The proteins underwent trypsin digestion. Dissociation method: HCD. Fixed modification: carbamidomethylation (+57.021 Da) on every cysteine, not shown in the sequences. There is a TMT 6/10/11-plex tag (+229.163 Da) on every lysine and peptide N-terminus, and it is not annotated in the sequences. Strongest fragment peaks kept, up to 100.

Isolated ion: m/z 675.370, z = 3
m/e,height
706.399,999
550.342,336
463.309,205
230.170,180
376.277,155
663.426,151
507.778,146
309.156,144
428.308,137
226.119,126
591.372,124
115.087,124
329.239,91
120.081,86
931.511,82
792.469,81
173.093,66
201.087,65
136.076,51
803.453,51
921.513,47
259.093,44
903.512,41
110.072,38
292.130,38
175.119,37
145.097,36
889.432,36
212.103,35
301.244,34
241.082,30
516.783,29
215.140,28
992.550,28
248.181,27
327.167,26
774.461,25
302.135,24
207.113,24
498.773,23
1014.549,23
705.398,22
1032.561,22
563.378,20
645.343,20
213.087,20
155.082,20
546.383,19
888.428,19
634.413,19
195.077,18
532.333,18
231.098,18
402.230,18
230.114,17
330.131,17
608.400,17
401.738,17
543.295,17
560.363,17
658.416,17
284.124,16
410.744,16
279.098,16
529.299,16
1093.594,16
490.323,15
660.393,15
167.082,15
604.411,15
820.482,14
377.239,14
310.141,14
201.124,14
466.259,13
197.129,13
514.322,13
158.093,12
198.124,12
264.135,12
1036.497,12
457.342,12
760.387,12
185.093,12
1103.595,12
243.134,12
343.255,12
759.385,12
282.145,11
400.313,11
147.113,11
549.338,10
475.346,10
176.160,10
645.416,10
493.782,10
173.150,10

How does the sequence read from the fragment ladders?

Precursor neutral mass is 2023.088 Da (m/z 675.370, charge state 3+).

In the y series, reading runs from the C-terminus and begins at water plus a proton (19.018):
y1 376.277: +357.259 = K(+229.16)
y2 463.309: +87.032 = S
y3 550.342: +87.033 = S
y4 663.426: +113.084 = L/I
y5 792.469: +129.043 = E
y6 921.513: +129.044 = E
y7 992.550: +71.037 = A
y8 1093.594: +101.044 = T
Subtracting the last y ion from MH+: 930.50 = residues left unassigned

b series read N-terminus first; origin at a proton (1.007):
b1 329.239: +328.232 = V with the terminal +229.16
b2 428.308: +99.069 = V
b3 591.372: +163.064 = Y
b4 706.399: +115.027 = D
b5 803.453: +97.054 = P
b6 931.511: +128.058 = Q
b7 1032.561: +101.050 = T
b8 1103.595: +71.034 = A

The peptide assignment is VVYDPQTAEELSSK, for which the calculated mass is 2023.088 Da. The masses do not tell L from I, so that choice is not read from the ladders.

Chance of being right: 99%
Annotation:
- y(1) +K, 376.277
- y(2) +S, 463.309
- y(3) +S, 550.342
- y(4) +L, 663.426
- y(5) +E, 792.469
- y(6) +E, 921.513
- y(7) +A, 992.550
- y(8) +T, 1093.594
- b(1) +V, 329.239
- b(2) +V, 428.308
- b(3) +Y, 591.372
- b(4) +D, 706.399
- b(5) +P, 803.453
- b(6) +Q, 931.511
- b(7) +T, 1032.561
- b(8) +A, 1103.595
- y(3)-H2O, 532.333
- y(4)-H2O, 645.416
- y(5)-H2O, 774.461
- b(7)-H2O, 1014.549
- a(1), 301.244
- a(2), 400.313
- a(3), 563.378
- a(6), 903.512
- int. TA-CO, 145.097
- int. TA-H2O, 155.082
- int. TA, 173.093
- int. DP-CO, 185.093
- int. PQ-CO, 198.124
- int. AE, 201.087
- int. LS, 201.124
- int. QT-H2O, 212.103
- int. DP, 213.087
- int. EL-CO, 215.140
- int. PQ, 226.119
- int. QT, 230.114
- int. EE-CO, 231.098
- int. EE-H2O, 241.082
- int. EL, 243.134
- int. EE, 259.093
- int. YD, 279.098
- int. TAE-H2O, 284.124
- int. TAE, 302.135
- int. PQT-H2O, 309.156
- int. PQT, 327.167
- int. AEE, 330.131
- Imm-Y, 136.076
- whole tag, 230.170